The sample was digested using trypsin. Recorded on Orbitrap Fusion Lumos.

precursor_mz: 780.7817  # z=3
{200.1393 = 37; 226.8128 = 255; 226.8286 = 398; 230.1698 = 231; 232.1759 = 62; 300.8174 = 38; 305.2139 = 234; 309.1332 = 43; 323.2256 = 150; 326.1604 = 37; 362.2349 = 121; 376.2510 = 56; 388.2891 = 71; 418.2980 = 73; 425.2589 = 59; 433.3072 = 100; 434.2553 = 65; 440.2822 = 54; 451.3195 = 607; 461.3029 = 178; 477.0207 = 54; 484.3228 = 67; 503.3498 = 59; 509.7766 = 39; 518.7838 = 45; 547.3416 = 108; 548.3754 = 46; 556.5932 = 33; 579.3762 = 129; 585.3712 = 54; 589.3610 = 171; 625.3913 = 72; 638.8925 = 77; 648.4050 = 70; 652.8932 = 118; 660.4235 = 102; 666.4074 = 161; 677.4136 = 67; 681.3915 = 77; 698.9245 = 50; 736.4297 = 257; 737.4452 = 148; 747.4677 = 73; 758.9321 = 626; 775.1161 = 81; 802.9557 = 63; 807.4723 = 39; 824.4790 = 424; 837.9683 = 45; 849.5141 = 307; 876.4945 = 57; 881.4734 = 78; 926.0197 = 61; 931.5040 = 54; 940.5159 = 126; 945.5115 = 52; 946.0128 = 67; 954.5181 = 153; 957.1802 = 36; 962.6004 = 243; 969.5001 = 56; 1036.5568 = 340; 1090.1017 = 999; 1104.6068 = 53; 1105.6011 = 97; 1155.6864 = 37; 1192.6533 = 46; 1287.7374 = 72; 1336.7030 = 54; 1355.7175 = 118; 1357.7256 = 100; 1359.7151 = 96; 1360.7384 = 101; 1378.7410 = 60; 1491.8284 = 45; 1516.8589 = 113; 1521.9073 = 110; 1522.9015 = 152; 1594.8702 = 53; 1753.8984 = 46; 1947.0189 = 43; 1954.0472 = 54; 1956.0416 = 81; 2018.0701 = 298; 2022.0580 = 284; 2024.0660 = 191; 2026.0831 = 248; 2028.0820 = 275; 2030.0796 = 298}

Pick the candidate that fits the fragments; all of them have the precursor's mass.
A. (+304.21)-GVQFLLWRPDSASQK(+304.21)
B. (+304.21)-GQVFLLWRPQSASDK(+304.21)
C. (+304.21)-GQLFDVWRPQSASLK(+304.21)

Option: A; peptide: (+304.21)-GVQFLLWRPDSASQK(+304.21).

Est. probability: 0.99
Fragment matches: cleaved tag at 305.2139; b1 at 362.2349; a2 at 433.3072; y1 at 451.3195; b2 at 461.3029; y7-H2O^2+ at 509.7766; y7^2+ at 518.7838; y2 at 579.3762; b3 at 589.3610; y3-H2O at 648.4050; b8^2+ at 652.8932; y3 at 666.4074; b4 at 736.4297; y4 at 737.4452; b10^2+ at 758.9321; y11^2+ at 802.9557; y5 at 824.4790; b12^2+ at 837.9683; b5 at 849.5141; y12^2+ at 876.4945; b13^2+ at 881.4734; y13^2+ at 940.5159; b14^2+ at 945.5115; b14^2+ isotope at 946.0128; b6 at 962.6004; y7 at 1036.5568; y8 at 1192.6533; y9-H2O at 1360.7384; y9 at 1378.7410; y10 at 1491.8284; b10 at 1516.8589